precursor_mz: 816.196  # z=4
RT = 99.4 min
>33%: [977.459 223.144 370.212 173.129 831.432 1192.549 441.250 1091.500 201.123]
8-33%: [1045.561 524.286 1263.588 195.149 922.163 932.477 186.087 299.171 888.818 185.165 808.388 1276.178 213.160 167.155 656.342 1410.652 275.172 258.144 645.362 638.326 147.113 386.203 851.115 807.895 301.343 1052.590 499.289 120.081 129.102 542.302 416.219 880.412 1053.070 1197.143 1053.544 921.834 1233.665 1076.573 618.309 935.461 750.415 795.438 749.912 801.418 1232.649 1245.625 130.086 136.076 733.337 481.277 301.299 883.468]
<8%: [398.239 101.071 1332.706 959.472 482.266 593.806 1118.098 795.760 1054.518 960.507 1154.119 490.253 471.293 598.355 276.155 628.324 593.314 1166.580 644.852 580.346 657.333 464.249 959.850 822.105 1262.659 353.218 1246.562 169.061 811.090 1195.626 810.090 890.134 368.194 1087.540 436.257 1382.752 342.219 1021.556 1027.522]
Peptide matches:
1. SLGQLVISASAMPRPSPAPLGSVLTPTSRDQK	99%
PTMs: none
Molecular formula: C141H241N41O45S
Theoretical neutral mass: 3260.7551 Da
Share of listed intensity explained: 37%
Cleavages seen: 17 of 31
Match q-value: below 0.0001
Measured neutral mass: 3260.755 Da
Residues whose order the peaks leave open: S1-L2, S10-A11, P13-A18, P19-L20, G21-V23, P26-D30
Annotated peaks:
101.071 imm Q
129.102 y1-H2O
130.086 y1-NH3
147.113 y1
173.129 a2
201.123 b2
258.144 b3
275.172 y2
299.171 LGQ internal
368.194 b4-H2O
386.203 b4
398.239 GQLV internal
416.219 y7++
436.257 PAPLG internal
471.293 a5
481.277 b5-H2O
482.266 b5-NH3
499.289 b5
580.346 b6-H2O
598.355 b6
644.852 y12++
749.912 y14++
750.415 y14++ isotope
822.105 y24+++
831.432 y7
851.115 y25+++
888.818 y26+++
921.834 y27+++
922.163 y27+++ isotope
932.477 y8
1045.561 y9
1052.590 y20++
1118.098 y21++
1197.143 y23++
1232.649 y24++
1276.178 y25++
1332.706 y26++

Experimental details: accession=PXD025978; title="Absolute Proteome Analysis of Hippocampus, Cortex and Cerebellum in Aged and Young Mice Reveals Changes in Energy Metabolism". The specimen is from Mus musculus. Sample details: strain: C57BL/10J; extract: SDS lysate, MED FASP LysC and trypsin digest. Digestion protease: trypsin. MS2 spectra: HCD, acquired on Q Exactive HF.